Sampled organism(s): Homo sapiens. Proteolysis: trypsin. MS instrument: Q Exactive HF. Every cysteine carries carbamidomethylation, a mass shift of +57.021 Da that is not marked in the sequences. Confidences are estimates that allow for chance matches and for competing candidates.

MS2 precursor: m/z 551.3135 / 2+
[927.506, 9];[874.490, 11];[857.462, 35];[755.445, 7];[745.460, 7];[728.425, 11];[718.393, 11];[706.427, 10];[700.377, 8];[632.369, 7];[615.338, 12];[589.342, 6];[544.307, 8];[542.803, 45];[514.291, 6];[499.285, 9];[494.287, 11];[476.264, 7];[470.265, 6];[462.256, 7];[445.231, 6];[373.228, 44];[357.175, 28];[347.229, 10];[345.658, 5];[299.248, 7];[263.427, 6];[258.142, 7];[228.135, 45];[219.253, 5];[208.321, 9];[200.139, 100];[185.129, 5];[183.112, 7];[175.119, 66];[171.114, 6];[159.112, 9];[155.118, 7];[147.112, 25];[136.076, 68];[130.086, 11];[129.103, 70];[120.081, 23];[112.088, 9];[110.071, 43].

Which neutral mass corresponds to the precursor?
Result 1100.612 Da; calc: (m/z − 1.00728) × 2.

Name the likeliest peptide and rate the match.
NIELAVMRR
ID confidence: near certain, 99%
Could also be: n/a

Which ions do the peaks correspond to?
175.119 y1, 462.256 y3, 632.369 y5, 745.460 y6, 373.228 y6²⁺, 874.490 y7, 494.287 y8²⁺, 228.135 b2, 357.175 b3, 470.265 b4, 927.506 b8, 445.231 y3-NH3, 544.307 y4-NH3, 615.338 y5-NH3, 728.425 y6-NH3, 857.462 y7-NH3, 200.139 a2, 542.803 prec-NH3²⁺, 171.114 AV internal, 185.129 LA internal, 112.088 imm R-NH3

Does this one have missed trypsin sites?
The peptide has 1, after R8.

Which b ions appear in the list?
b2, b3, b4 and b8.

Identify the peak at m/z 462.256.
Assignment for m/z 462.256: y3, i.e. the last 3 residues (MRR), charge 1+.

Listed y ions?
y1, y3, y5, y6, y7 and y8.